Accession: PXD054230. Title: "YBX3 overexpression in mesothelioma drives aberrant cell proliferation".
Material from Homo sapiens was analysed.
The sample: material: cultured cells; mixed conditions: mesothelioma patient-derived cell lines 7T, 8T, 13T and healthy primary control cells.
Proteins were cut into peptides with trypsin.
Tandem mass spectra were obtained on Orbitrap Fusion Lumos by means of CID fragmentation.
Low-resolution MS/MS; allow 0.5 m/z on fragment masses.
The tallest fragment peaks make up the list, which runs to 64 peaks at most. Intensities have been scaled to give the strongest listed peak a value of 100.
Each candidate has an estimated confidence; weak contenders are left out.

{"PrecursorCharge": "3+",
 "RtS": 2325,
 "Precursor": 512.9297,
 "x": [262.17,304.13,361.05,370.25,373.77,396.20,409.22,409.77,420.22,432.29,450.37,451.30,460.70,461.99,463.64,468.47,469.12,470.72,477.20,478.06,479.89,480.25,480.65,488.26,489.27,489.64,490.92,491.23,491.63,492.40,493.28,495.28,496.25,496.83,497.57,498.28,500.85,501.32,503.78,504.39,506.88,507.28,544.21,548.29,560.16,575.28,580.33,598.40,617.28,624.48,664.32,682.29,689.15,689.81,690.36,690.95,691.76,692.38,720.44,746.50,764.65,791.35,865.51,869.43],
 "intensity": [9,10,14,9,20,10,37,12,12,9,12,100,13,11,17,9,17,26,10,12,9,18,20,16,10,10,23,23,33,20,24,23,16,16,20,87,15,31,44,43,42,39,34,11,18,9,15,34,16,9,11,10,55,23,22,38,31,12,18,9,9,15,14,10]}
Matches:
  (+304.21)-AQLEAC(+57.02)QQER, probability 99%
Molecular formula: C56[13C]7H106N18[15N]2O22S | Theoretical neutral mass: 1535.7687 Da | Precursor error: -0.9 ppm | Bonds covered: 7 of 9 | From protein: 2'-5'-oligoadenylate synthase 3 (OAS3, Q9Y6K5) | Protein's organism: Homo sapiens | Stretches of unproven order: A1-Q2, E9-R10
What each peak is: {"304.13": "y2", "396.20": "y6++", "409.22": "b5++", "432.29": "y3", "460.70": "y7++", "504.39": "b2", "506.88": "parent-H2O+++", "560.16": "y4", "617.28": "b3 or b8++", "720.44": "y5", "746.50": "b4", "791.35": "y6"}